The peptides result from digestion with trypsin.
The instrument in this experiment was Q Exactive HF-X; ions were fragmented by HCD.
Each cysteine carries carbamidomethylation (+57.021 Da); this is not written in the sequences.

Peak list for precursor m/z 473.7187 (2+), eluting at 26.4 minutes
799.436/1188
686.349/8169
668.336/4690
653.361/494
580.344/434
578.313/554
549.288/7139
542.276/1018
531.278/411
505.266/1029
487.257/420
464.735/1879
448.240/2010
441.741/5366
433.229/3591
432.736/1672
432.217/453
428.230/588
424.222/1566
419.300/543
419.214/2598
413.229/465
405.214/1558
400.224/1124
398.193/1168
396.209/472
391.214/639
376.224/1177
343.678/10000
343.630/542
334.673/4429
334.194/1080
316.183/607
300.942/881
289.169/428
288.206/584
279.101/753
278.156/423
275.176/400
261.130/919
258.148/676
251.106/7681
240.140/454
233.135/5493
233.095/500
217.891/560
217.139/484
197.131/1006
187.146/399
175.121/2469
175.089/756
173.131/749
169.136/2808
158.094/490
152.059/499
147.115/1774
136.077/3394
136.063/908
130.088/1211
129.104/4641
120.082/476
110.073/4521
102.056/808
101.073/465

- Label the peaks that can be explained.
  147.115,y1 +K
275.176,y2 +Q
376.224,y3 +T
505.266,y4 +E
668.336,y5 +Y
334.673,y5²⁺
279.101,b2 +DY
129.104,y1-H2O
130.088,y1-NH3
258.148,y2-NH3
487.257,y4-H2O
251.106,a2
101.073,imm Q
102.056,imm E
136.077,imm Y

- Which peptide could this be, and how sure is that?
  DYYETQK, 98%
Likely also present: M[Oxidation]LHTCIR (2+), giving y1 175.121, b2 261.130, y2 288.206, b3 398.193, y3 448.240, y4 549.288, y5 686.349, y6 799.436